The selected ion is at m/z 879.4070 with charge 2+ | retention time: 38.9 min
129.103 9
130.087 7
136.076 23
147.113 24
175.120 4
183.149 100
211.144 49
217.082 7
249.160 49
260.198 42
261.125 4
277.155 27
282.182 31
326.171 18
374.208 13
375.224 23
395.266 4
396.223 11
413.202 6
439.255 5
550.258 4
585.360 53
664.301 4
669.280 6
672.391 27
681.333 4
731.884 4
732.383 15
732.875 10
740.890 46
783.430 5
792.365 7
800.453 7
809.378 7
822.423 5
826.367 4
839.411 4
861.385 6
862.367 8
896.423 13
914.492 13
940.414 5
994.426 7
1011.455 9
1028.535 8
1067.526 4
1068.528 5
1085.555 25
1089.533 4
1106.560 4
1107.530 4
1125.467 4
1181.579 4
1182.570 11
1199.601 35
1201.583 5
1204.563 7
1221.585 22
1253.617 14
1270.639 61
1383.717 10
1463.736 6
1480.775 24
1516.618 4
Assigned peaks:
175.120	y1
994.426	y9
1125.467	y10
1516.618	y13
Best match: KLEDFMSTMEANGER
Certainty: 65%
Runners-up: anything else (prob. 35%)
Neutral mass: 1756.799 Da
Probable second peptide in the scan: LYPIANGNNQSPIDIK, charge 2, m/z 878.97; its peaks: y1 147.113, y2 260.198, b2 277.155, b3 374.208, y3 375.224, y5 585.360, y6 672.391, y7 800.453, y8 914.492, y9 1028.535, y10 1085.555, y11 1199.601, y12 1270.639, y13 1383.717, y14 1480.775

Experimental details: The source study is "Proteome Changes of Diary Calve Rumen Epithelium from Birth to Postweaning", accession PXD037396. This one is from Bos taurus. The protease used was trypsin. Instrument used: Q Exactive HF. Fragmentation used: HCD.